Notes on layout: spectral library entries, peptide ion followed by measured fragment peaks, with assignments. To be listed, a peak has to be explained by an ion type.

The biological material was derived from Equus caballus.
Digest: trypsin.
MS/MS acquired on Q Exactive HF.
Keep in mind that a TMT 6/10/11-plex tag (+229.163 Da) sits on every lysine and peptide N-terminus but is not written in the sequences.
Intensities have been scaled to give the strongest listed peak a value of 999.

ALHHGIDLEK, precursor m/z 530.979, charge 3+
110.07 999 imm H
167.09 20 internal HG-CO
195.09 112 internal HG
230.17 410 whole tag
273.21 44 a1+
276.18 21 b3++
286.14 24 internal GID
301.21 182 b1+
308.17 22 internal HGI
344.71 108 b4++
373.22 272 b5++
376.28 258 y1+
386.30 82 a2+
414.29 399 b2+
423.20 46 internal HGID
429.76 27 b6++
478.27 20 b7-H2O++
487.27 103 b7++
487.31 41 y2-H2O+
505.32 145 y2+
520.80 37 y7++
523.36 202 a3+
551.35 494 b3+
618.40 180 y3+
733.43 209 y4+
846.51 60 y5+
903.54 219 y6+
Match confidence: 99%

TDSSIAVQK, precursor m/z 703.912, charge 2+
230.17 999 whole tag
303.22 28 a1+
331.22 47 b1+
376.28 256 y1+
446.24 163 b2+
487.31 28 y2-NH3+
504.33 158 y2+
533.28 45 b3+
592.31 32 a4+
602.30 16 b4-H2O+
603.40 78 y3+
620.31 108 b4+
674.44 119 y4+
694.91 43 parent-H2O++
715.38 19 b5-H2O+
733.39 103 b5+
787.52 31 y5+
804.43 172 b6+
874.55 28 y6+
903.50 117 b7+
961.59 78 y7+
1031.56 58 b8+
1076.62 40 y8+
Match confidence: 99%